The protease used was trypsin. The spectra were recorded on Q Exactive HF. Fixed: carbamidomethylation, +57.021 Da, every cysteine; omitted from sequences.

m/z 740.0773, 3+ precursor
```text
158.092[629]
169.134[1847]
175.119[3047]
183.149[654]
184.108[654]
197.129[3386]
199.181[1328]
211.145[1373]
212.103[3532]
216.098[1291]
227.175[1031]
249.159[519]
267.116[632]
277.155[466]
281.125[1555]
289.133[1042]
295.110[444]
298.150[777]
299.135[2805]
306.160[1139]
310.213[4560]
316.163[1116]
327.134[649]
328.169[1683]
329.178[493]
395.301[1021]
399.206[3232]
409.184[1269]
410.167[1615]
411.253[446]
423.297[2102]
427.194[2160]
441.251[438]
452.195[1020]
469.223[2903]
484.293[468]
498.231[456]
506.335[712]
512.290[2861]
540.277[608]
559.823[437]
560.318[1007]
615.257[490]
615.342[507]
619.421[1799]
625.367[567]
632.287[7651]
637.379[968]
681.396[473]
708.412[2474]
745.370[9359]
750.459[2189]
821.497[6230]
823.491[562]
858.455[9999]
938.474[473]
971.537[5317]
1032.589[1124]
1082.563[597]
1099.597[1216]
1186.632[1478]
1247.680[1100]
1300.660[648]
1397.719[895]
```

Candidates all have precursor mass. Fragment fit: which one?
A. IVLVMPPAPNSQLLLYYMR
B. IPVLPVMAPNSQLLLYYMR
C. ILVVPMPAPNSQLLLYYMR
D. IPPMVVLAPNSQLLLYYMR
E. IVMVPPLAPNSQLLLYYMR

It's B: IPVLPVMAPNSQLLLYYMR. b and y ions matched in the spectrum: 15 for A, 19 for B, 16 for C, 17 for D and 16 for E.

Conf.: almost certain
Labelled peaks:
- 158.092: y1-NH3
- 169.134: int. PV-CO
- 175.119: y1
- 183.149: a2
- 184.108: int. PN-CO
- 197.129: int. PV
- 199.181: int. LL-CO
- 211.145: b2
- 212.103: int. PN
- 216.098: int. SQ
- 227.175: int. LL
- 249.159: int. LY-CO
- 267.116: int. YM-CO
- 277.155: int. LY
- 281.125: int. PNS-H2O
- 289.133: y2-NH3
- 295.110: int. YM
- 299.135: int. PNS
- 306.160: y2
- 310.213: b3
- 327.134: int. YY
- 328.169: int. PVM
- 395.301: a4
- 399.206: int. PVMA
- 423.297: b4
- 427.194: int. PNSQ
- 441.251: int. LPVM
- 452.195: y3-NH3
- 469.223: y3
- 506.335: int. PVLPV
- 540.277: int. PNSQL
- 615.257: y4-NH3
- 619.421: b6
- 632.287: y4
- 637.379: int. PVLPVM
- 745.370: y5
- 750.459: b7
- 821.497: b8
- 858.455: y6
- 971.537: y7
- 1032.589: b10
- 1082.563: y8-NH3
- 1099.597: y8
- 1186.632: y9
- 1247.680: b12
- 1300.660: y10
- 1397.719: y11